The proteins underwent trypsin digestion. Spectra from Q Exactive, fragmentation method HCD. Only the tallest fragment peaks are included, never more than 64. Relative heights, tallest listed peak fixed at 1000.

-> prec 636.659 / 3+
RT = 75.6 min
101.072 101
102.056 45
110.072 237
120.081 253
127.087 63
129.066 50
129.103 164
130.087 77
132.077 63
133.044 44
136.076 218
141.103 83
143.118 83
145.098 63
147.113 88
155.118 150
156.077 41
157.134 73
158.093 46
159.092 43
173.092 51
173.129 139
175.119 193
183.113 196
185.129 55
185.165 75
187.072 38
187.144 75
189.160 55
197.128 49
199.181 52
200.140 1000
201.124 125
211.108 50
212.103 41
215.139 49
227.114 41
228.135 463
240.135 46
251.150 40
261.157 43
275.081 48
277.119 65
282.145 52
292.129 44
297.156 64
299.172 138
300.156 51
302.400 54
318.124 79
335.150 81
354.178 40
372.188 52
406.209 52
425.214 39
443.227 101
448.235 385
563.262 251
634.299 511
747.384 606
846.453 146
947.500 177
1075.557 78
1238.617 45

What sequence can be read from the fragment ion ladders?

The precursor, m/z 636.659 with charge state 3+, has neutral mass 1906.955 Da.

The y-ion series, read from the C-terminus, with a start of 19.018 (water plus a proton):
y1 175.119: +156.101 = R
y2 335.150: +160.031 = C(+57.02)
y3 448.235: +113.085 = L/I
y4 563.262: +115.027 = D
y5 634.299: +71.037 = A
y6 747.384: +113.085 = L/I
y7 846.453: +99.069 = V
y8 947.500: +101.047 = T
y9 1075.557: +128.057 = Q
y10 1238.617: +163.060 = Y
Spacing between the final y ion and MH+: 669.35 = a gap, left open

b series | from N-terminus | start H+ (1.007):
b2 228.135: +227.128 = a gap, perhaps A + R, or L/I + N, or Q + V
b3 299.172: +71.037 = A

The complement of y 1238.617 lies 371.18 from b 299.172: a gap, left open

These steps get as far as <227.128>A<371.18>YQTVLADLC[+57.0215]R, leaving the gaps open. Mass does not tell L from I, so L stands for either.

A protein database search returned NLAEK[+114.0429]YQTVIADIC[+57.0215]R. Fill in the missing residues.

227.128 Da is NL, whose residues add up to 227.127.
371.18 Da is EK[+114.0429], whose residues add up to 371.180.
The whole peptide comes to 1906.957 Da, against 1906.955 measured.

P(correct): 99%
Matched peaks: [(101.072, "imm. Q"), (102.056, "imm. E"), (133.044, "imm. C(cam)"), (136.076, "imm. Y"), (157.134, "int. LA-CO"), (158.093, "y1-NH3"), (173.129, "int. TV-CO"), (175.119, "y1"), (183.113, "int. TV-H2O"), (185.129, "int. LA"), (187.072, "int. AD"), (200.140, "a2"), (201.124, "int. TV"), (211.108, "b2-NH3"), (228.135, "b2"), (282.145, "b3-NH3"), (292.129, "int. YQ"), (299.172, "b3"), (300.156, "int. IAD"), (318.124, "y2-NH3"), (335.150, "y2"), (354.178, "int. EK[+114.0429]-H2O"), (372.188, "int. EK[+114.0429]"), (406.209, "int. K[+114.0429]Y"), (425.214, "int. AEK[+114.0429]-H2O"), (443.227, "int. AEK[+114.0429]"), (448.235, "y3"), (563.262, "y4"), (634.299, "y5"), (747.384, "y6"), (846.453, "y7"), (947.500, "y8"), (1075.557, "y9"), (1238.617, "y10")]